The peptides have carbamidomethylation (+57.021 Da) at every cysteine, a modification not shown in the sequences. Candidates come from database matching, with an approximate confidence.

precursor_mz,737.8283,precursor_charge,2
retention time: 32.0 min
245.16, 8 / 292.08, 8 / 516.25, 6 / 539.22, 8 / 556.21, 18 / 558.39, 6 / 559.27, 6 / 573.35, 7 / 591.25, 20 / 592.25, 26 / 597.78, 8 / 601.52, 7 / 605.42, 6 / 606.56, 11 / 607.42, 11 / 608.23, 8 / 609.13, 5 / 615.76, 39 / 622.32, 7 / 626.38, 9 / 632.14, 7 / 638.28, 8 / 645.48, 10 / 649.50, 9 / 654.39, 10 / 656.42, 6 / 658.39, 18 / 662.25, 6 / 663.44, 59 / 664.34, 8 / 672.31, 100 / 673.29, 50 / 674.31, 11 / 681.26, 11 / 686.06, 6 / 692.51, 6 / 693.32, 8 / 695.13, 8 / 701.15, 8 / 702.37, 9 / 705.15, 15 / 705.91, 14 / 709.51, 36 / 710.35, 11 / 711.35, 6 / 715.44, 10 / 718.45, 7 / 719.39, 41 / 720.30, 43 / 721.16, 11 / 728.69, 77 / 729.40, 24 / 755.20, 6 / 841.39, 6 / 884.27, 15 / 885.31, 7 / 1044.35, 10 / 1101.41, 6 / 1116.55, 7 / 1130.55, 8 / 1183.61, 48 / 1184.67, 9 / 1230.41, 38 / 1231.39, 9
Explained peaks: 245.16 -> y2 +LL | 591.25 -> y5 +CGE | 720.30 -> y6 +E | 539.22 -> b5 | 626.38 -> b6 +S | 755.20 -> b7 +E | 884.27 -> b8 +E | 1044.35 -> b9 +C | 1101.41 -> b10 +G | 1230.41 -> b11 +E | 615.76 -> b11²⁺ | 672.31 -> b12²⁺ +L | 573.35 -> y5-H2O | 702.37 -> y6-H2O | 728.69 -> precursor-H2O²⁺ | 721.16 -> y6 13C | 885.31 -> b8 13C | 1231.39 -> b11 13C
Candidate: SNSHLSEECGELL [very strong]
Mods: only the fixed ones
Monoisotopic mass: 1473.6406 Da
Bonds covered: 8 of 12
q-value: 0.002
Termini: one end was not made by the enzyme

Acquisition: Experimental condition: run type: standard; material: synthetic tryptic peptide pool. Precursors were fragmented using CID; instrument: Orbitrap Fusion ETD. Fragment tolerance: 0.5 m/z. The peptides are synthetic standards.